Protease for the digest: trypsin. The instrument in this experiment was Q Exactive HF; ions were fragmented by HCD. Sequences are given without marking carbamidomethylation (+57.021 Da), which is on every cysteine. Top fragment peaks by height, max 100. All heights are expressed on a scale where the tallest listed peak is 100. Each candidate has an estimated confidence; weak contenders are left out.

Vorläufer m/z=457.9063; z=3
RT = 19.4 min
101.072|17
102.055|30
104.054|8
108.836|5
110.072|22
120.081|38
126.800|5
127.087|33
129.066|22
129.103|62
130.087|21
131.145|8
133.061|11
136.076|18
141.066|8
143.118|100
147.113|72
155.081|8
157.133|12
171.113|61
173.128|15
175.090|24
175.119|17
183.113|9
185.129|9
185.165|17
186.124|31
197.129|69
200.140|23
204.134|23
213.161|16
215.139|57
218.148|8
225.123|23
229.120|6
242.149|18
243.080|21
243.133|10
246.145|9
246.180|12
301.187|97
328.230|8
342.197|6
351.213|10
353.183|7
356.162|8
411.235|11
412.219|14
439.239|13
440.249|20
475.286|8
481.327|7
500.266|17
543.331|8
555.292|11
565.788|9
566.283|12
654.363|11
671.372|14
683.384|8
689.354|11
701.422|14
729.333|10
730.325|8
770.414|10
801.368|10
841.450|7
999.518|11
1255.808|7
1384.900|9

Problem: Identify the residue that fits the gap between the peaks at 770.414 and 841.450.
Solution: Observed difference: 71.036. Matching residue: alanine (A). Residue mass: 71.037.

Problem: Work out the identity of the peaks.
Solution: 147.113 -> y1, 218.148 -> y2, 475.286 -> y5, 683.384 -> y7, 342.197 -> y7 2+, 770.414 -> y8, 841.450 -> y9, 999.518 -> y11, 500.266 -> y11 2+, 565.788 -> y12 2+, 171.113 -> b2, 242.149 -> b3, 129.103 -> y1-H2O, 130.087 -> y1-NH3, 200.140 -> y2-H2O, 301.187 -> y3-H2O, 412.219 -> y9-H2O 2+, 143.118 -> a2, 104.054 -> immonium M, 110.072 -> immonium H

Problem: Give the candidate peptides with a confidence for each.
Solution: GLAMGTASHAVGTAK
Estimated confidence: 99%